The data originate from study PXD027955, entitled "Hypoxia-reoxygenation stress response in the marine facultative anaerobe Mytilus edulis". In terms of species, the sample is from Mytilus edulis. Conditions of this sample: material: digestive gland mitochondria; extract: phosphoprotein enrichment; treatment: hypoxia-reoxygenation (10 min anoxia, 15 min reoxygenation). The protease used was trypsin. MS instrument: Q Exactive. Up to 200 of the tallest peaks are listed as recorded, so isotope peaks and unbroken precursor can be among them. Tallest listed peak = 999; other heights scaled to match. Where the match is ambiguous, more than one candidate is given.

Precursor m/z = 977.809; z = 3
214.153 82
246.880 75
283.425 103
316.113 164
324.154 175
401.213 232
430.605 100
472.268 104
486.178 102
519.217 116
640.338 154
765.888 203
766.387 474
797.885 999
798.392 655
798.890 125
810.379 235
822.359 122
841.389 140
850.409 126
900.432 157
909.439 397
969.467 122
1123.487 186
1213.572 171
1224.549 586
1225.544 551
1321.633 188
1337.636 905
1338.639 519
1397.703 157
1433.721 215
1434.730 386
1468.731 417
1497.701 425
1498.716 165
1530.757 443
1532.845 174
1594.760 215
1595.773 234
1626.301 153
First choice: KYFDQQVAEDLPPEIM[+15.9949]EELHNLEK
Conf.: high
Other possibilities: none
Molecular formula: C130H199N31O44S
Explained intensity: 67%
Bonds covered: 7 of 23
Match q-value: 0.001
Organism: Mytilus edulis
Residues the ladder does not order: K1-Q6, A8-D10, E14-L19, H20-K24
Interpreted peaks: 640.338 y5, 1497.701 y12, 1594.760 y13 +P, 797.885 y13++, 810.379 b6, 909.439 b7 +V, 1224.549 b10 +AED, 1337.636 b11 +L, 766.387 b13++ +PP, 1433.721 y12-CH4SO, 765.888 y13-CH4SO++, 316.113 AED internal, 324.154 PPE internal, 519.217 FDQQ internal, 798.392 y13++ isotope, 798.890 y13++ 2nd isotope, 1225.544 b10 isotope, 1338.639 b11 isotope, 1498.716 y12 isotope, 1595.773 y13 isotope